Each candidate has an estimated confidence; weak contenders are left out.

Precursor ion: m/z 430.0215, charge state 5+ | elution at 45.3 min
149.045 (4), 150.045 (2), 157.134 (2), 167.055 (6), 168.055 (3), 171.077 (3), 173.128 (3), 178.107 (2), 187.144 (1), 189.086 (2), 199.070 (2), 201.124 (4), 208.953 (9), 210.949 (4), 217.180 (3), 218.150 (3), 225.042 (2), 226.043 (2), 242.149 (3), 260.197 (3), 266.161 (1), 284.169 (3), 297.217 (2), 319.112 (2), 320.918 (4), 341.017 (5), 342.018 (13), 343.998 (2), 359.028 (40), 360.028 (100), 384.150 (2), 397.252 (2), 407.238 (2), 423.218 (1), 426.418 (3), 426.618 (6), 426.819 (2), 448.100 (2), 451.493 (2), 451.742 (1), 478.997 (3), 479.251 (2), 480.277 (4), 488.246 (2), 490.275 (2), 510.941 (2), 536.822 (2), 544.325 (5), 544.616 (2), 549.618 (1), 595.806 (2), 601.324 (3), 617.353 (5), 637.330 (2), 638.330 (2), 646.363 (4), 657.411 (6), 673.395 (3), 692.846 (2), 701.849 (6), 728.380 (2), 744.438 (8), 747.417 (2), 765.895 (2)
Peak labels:
| m/z | ion |
|---|---|
| 218.150 | y2 |
| 178.107 | y3^2 |
| 637.330 | y10^2 |
| 701.849 | y11^2 |
| 765.895 | y12^2 |
| 510.941 | y12^3 |
| 544.616 | y13^3 |
| 601.324 | y15^3 |
| 201.124 | y2-NH3 |
| 692.846 | y11-H2O^2 |
| 199.070 | b2-NH3 |
| 384.150 | b4-H2O |
| 426.418 | precursor-H2O^5 |
| 426.618 | precursor-NH3^5 |
| 426.819 | precursor-NH3^5 13C |
Hits:
1. QSEGLTKEYDRLLEEHAK - very likely
Chemical formula: C92H148N26O33
Theoretical neutral mass: 2145.0702 Da
Share of listed intensity explained: 13%
Backbone bonds with an ion: 7 of 17
Source protein: B-cell receptor-associated protein 31 (Bcap31, Q61335)
Position in protein: 214-231
Observed mass: 2145.071 Da
Likely interfering peptide: LSIFIHK (2+, m/z 429.27): y2 284.169, y3 397.252, y4 544.325, y5 657.411, y6 744.438

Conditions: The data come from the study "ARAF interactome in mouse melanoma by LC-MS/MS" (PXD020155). Species: Mus musculus. Conditions of this sample: strain: NRAS-mutated mouse melanoma cells; material: cultured melanoma cells; medium: HAM F-12 with 10% fetal bovine serum; extract: anti-ARAF immunoprecipitation, on-bead tryptic digest. Protease: trypsin. The instrument was Q Exactive HF-X, and the fragmentation method was HCD.